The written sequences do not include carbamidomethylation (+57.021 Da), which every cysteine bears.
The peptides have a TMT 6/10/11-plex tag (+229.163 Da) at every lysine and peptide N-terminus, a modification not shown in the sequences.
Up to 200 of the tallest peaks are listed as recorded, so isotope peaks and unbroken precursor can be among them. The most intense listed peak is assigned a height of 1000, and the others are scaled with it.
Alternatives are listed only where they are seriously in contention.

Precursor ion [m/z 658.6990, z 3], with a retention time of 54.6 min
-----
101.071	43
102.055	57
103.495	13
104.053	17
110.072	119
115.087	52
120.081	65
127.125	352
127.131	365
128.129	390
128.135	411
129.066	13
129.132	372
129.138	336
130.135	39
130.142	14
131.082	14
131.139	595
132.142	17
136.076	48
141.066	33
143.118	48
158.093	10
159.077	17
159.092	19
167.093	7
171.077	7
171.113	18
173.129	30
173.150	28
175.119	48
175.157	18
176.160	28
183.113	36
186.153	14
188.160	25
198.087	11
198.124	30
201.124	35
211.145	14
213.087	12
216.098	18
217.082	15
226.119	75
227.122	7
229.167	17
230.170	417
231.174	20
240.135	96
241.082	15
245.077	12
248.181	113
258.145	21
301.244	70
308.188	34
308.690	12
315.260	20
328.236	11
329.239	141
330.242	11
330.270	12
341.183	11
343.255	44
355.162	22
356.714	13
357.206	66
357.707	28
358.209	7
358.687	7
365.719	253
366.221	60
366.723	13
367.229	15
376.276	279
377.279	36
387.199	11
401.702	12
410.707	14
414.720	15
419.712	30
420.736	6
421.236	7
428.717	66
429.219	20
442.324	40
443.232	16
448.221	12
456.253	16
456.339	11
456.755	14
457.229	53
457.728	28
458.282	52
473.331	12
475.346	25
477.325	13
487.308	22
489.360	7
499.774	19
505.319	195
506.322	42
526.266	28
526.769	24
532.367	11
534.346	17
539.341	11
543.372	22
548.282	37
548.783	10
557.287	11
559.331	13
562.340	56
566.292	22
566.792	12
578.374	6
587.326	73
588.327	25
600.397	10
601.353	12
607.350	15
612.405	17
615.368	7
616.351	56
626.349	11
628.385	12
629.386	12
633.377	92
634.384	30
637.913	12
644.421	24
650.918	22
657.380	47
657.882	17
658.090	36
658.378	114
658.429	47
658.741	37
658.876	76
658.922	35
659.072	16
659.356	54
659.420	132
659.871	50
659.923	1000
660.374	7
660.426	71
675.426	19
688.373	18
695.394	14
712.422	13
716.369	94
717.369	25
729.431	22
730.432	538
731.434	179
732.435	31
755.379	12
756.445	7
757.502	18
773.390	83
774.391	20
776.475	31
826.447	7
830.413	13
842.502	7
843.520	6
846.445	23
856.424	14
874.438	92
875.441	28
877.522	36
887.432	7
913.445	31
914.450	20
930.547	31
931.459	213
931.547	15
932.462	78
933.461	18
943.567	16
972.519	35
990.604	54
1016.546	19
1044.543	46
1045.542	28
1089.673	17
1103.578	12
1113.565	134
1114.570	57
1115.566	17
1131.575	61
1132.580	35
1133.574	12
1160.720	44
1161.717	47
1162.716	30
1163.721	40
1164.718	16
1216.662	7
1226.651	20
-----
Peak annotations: 376.276 is y_1 | 505.319 is y_2 | 633.377 is y_3 | 730.432 is y_4 | 365.719 is y_4++ | 843.520 is y_5 | 930.547 is y_6 | 601.353 is y_9++ | 329.239 is b_1 | 458.282 is b_2 | 587.326 is b_3 | 716.369 is b_4 | 773.390 is b_5 | 874.438 is b_6 | 931.459 is b_7 | 1044.543 is b_8 | 1131.575 is b_9 | 487.308 is y_2-H2O | 615.368 is y_3-H2O | 616.351 is y_3-NH3 | 308.188 is y_3-H2O++ | 712.422 is y_4-H2O | 356.714 is y_4-H2O++ | 357.206 is y_4-NH3++ | 755.379 is b_5-H2O | 856.424 is b_6-H2O | 913.445 is b_7-H2O | 1113.565 is b_9-H2O | 1226.651 is b_10-H2O | 301.244 is a_1 | 559.331 is a_3 | 688.373 is a_4 | 846.445 is a_6 | 1016.546 is a_8 | 1103.578 is a_9 | 131.082 is int(GT-CO) | 141.066 is int(GT-H2O) | 143.118 is int(GI-CO) | 159.077 is int(GT) | 171.113 is int(GI) | 173.129 is int(IS-CO) | 183.113 is int(IS-H2O) | 198.087 is int(GTG-H2O) | 198.124 is int(PQ-CO) | 201.124 is int(IS) | 211.145 is int(LP) | 216.098 is int(GTG) | 226.119 is int(PQ) | 240.135 is int(GIS-H2O) | 258.145 is int(GIS) | 355.162 is int(PQE) | 101.071 is imm Q | 102.055 is imm E | 230.170 is intact tag | 127.125 is tag reporter | 127.131 is tag reporter | 128.129 is tag reporter | 128.135 is tag reporter | 129.132 is tag reporter | 129.138 is tag reporter | 130.135 is tag reporter | 130.142 is tag reporter | 131.139 is tag reporter | 132.142 is tag reporter isotope | 227.122 is int(PQ) isotope | 231.174 is intact tag isotope | 308.690 is y_3-H2O++ isotope | 330.242 is b_1 isotope | 357.707 is y_4-NH3++ isotope | 358.209 is y_4-NH3++ 2nd isotope | 366.221 is y_4++ isotope | 366.723 is y_4++ 2nd isotope | 377.279 is y_1 isotope | 506.322 is y_2 isotope | 588.327 is b_3 isotope | 634.384 is y_3 isotope | 717.369 is b_4 isotope | 731.434 is y_4 isotope | 732.435 is y_4 2nd isotope | 774.391 is b_5 isotope | 875.441 is b_6 isotope | 914.450 is b_7-H2O isotope | 931.547 is y_6 isotope | 932.462 is b_7 isotope | 933.461 is b_7 2nd isotope | 1045.542 is b_8 isotope | 1114.570 is b_9-H2O isotope | 1115.566 is b_9-H2O 2nd isotope | 1132.580 is b_9 isotope | 1133.574 is b_9 2nd isotope
Peptide call: VEEEGTGISLPQEK
Confidence: high
Other possibilities: -
Modified residues: only the fixed ones
Share of listed intensity explained: 66%
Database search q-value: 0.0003
Precursor neutral mass: 1973.075 Da
Residues whose order the peaks leave open: none

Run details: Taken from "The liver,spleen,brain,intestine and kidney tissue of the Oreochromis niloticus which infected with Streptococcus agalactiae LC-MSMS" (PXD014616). Species sampled: Oreochromis niloticus niloticus. Protease: trypsin. Mass spectrometer: Q Exactive. Fragmentation method: HCD.